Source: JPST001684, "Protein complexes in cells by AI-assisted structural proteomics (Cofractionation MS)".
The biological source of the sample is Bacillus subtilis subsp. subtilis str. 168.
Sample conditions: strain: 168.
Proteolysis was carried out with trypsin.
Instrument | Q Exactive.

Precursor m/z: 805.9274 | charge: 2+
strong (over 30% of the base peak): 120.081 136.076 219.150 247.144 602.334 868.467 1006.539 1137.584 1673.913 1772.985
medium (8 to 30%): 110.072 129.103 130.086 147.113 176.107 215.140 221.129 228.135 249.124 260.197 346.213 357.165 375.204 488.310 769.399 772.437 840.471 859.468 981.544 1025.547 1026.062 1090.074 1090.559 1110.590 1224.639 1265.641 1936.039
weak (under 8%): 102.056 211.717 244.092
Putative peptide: VFVQMFSGIPMQVK (99%)
Explained intensity: 53%
Bonds covered: 8 of 13
From protein: Uncharacterized protein YpgR (ypgR, P54169)
Peak identities:
120.081,immonium F
129.103,y1-H2O
130.086,y1-NH3
147.113,y1
219.150,a2
228.135,internal-VQ
247.144,b2
346.213,b3
375.204,internal-FVQ
602.334,y5
772.437,y7
859.468,y8
1006.539,y9
1137.584,y10
1265.641,y11